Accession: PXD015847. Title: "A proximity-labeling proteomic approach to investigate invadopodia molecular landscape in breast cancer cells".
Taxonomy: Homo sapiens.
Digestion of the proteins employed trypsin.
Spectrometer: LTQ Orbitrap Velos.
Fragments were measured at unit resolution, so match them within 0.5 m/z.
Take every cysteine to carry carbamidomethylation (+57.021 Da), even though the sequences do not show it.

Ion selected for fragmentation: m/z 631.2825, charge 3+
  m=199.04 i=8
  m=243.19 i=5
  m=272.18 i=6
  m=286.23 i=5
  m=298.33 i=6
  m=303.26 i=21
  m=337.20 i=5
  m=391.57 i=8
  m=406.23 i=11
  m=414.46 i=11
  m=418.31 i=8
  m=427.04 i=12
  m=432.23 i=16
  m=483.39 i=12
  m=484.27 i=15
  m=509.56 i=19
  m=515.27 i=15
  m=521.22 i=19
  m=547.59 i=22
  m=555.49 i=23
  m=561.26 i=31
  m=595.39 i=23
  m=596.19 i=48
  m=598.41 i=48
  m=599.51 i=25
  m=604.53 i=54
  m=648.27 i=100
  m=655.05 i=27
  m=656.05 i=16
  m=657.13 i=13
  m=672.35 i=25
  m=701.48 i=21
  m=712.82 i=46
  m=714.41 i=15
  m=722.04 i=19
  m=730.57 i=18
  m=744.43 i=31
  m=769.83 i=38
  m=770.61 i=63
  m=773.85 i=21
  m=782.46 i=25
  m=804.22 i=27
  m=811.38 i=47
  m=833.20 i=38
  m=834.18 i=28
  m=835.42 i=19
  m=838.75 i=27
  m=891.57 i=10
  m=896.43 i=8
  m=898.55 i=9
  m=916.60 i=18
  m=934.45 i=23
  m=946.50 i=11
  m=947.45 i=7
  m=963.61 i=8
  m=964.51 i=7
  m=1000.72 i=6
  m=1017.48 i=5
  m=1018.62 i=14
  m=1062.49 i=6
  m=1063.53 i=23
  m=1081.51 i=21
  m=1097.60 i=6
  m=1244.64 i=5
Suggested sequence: [Acetyl]-SSESKPEFFYSEEQR
Probability correct: 85%
Runners-up: anything else (15%)
Mass error: -0.8 ppm
Bond coverage: 8 of 14
Protein's organism: Homo sapiens
Neutral mass: 1890.826 Da
Order taken from the database: S1-S2, K5-F8, S11-E12, Q14-R15
Peak identities:
b(2)-18: 199.04
y(2)-17: 286.23
y(2): 303.26
y(6)(2+): 406.23
y(3): 432.23
y(4) or b(5): 561.26
y(5): 648.27
y(11)(2+): 730.57
y(12)(2+): 773.85
y(6): 811.38
y(13)(2+): 838.75
b(8): 934.45
b(9)-18: 1063.53
b(9): 1081.51
b(10): 1244.64